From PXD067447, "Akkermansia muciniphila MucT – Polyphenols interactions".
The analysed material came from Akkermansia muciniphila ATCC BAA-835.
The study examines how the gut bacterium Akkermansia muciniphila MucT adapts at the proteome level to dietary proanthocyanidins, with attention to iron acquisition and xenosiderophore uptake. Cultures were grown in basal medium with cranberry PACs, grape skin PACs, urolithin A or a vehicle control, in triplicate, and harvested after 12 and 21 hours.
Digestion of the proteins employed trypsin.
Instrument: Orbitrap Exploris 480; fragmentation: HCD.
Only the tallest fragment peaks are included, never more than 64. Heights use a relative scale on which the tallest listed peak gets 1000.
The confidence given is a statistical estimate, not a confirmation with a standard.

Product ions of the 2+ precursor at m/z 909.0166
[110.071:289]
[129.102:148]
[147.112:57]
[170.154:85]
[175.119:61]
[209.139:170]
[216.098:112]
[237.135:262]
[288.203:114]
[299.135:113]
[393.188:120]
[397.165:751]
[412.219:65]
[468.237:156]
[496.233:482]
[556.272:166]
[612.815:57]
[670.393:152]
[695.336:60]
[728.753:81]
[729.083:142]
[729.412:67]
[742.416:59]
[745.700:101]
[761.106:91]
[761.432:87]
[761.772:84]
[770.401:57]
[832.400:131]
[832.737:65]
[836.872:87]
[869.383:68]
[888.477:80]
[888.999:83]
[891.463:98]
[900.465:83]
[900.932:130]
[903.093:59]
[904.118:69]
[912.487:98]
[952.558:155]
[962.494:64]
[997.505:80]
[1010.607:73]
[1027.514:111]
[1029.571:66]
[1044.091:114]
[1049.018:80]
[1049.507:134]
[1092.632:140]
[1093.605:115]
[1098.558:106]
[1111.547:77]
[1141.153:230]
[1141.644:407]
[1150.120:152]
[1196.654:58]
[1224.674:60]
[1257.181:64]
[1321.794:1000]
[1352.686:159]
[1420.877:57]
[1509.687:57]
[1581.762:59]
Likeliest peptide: MQHVPTIAIVGRPNVGK [90%]
Bond coverage: 5 of 16 | Source protein: GTPase Der (der, B2UMV5) | Neutral mass: 1816.019 Da | Residues the ladder does not order: M1-H3, P5-I7, A8-G11, R12-G16
Marked peaks:
110.071  immonium H
129.102  y1-H2O
147.112  y1
397.165  b3
468.237  a4
496.233  b4
670.393  y6
1010.607  y10
1321.794  y13
1420.877  y14